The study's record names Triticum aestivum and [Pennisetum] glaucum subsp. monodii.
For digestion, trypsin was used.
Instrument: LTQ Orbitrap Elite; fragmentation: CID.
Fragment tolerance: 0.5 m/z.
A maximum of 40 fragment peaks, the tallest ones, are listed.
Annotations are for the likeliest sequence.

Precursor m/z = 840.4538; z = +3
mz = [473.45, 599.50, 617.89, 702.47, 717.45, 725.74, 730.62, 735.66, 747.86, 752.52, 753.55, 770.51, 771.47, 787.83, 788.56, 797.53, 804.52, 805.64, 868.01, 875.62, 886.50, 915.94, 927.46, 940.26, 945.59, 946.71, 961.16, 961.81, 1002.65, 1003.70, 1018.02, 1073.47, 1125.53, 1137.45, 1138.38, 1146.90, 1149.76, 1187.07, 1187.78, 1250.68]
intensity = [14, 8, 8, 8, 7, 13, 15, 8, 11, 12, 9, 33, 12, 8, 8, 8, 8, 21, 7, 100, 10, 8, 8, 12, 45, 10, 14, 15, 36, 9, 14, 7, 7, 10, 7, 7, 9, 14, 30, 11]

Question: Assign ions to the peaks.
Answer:
945.59 → y9
473.45 → y9²⁺
1002.65 → y10
1149.76 → y11
1250.68 → y12
875.62 → y17²⁺
961.16 → y18²⁺
1018.02 → y19²⁺
599.50 → b6
770.51 → b7
787.83 → b15²⁺
915.94 → b18²⁺
1073.47 → b21²⁺
1187.07 → b23²⁺
752.52 → b7-H2O
771.47 → b7 M+1
946.71 → y9 M+1
1003.70 → y10 M+1

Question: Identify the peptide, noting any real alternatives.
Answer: VETGVIK[+43.0058]PGM[+15.9949]VVTFGPTGLTTEVK
Posterior probability: 0.85

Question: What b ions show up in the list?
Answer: b6, b7, b15, b18, b21 and b23.

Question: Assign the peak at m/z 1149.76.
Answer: m/z 1149.76 represents y11, namely the last 11 residues (FGPTGLTTEVK), charge 1+.

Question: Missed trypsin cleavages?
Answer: No.

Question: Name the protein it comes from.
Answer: Elongation factor 1-alpha (TEF1, Q03033, Triticum aestivum), residues 255 to 278 (not unique: other genes encoding it, 10).